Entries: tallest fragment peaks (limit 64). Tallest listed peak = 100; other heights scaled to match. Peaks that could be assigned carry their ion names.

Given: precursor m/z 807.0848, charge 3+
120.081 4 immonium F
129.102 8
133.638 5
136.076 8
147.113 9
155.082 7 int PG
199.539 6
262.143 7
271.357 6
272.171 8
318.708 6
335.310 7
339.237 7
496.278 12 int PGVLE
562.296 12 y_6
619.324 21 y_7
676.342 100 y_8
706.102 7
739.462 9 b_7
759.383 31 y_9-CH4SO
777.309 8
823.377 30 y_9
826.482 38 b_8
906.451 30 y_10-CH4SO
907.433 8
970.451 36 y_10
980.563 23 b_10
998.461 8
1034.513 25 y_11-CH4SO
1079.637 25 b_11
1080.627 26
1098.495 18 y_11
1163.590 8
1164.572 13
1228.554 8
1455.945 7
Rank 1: KVQQALASPGVLEQFM[Oxidation]GGGAATSR, probability 0.90
Theoretical neutral mass: 2418.2325 Da; Error: +0.0 ppm; Explained intensity: 71%; Cleavages seen: 10 of 23; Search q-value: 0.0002; From protein: Glutathione synthetase (LOC113494305, A0A7E5VJC9); Order not fixed by the main ion series: K1-A7, P9-G10, L12-E13, G19-R24

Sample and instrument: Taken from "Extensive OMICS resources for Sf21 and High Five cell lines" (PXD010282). Species in the dataset: Spodoptera frugiperda and Trichoplusia ni. The sample: strain: High Five; material: cells; extract: tryptic peptides, high pH reversed-phase prefractionated; method: MaxQuant Andromeda peak list, HCD FTMS. Protease for the digest: trypsin. Note that fragments of known charge are reported as if singly charged.